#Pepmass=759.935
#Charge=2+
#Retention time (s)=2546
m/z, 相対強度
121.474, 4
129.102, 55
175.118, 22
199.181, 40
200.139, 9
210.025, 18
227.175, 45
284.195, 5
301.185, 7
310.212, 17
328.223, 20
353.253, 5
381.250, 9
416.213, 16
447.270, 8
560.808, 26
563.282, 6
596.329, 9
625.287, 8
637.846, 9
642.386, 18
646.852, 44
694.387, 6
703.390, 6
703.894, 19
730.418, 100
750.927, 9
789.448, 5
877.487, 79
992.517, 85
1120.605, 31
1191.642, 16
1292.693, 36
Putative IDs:
1) ILTAKDFPSVGSKR: 0.70
2) LLTAKDFPSVGSKR: 0.25
Annotated peaks (first sequence): 175.118 -> y1 +R | 447.270 -> y4 +GSK | 730.418 -> y7 +PSV | 877.487 -> y8 +F | 992.517 -> y9 +D | 1120.605 -> y10 +K | 560.808 -> y10(2+) | 1191.642 -> y11 +A | 596.329 -> y11(2+) | 1292.693 -> y12 +T | 646.852 -> y12(2+) | 703.390 -> y13(2+) +L | 227.175 -> b2 +IL | 328.223 -> b3 +T | 642.386 -> b6 +AKD | 789.448 -> b7 +F | 637.846 -> y12-H2O(2+) | 694.387 -> y13-H2O(2+) | 310.212 -> b3-H2O | 381.250 -> b4-H2O | 199.181 -> a2 | 750.927 -> prec-H2O(2+) | 200.139 -> AK internal | 301.185 -> TAK internal | 416.213 -> TAKD internal

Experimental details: The sample was prepared from Arabidopsis thaliana. Digestion protease: trypsin. Mass spectrometer: Q Exactive Plus.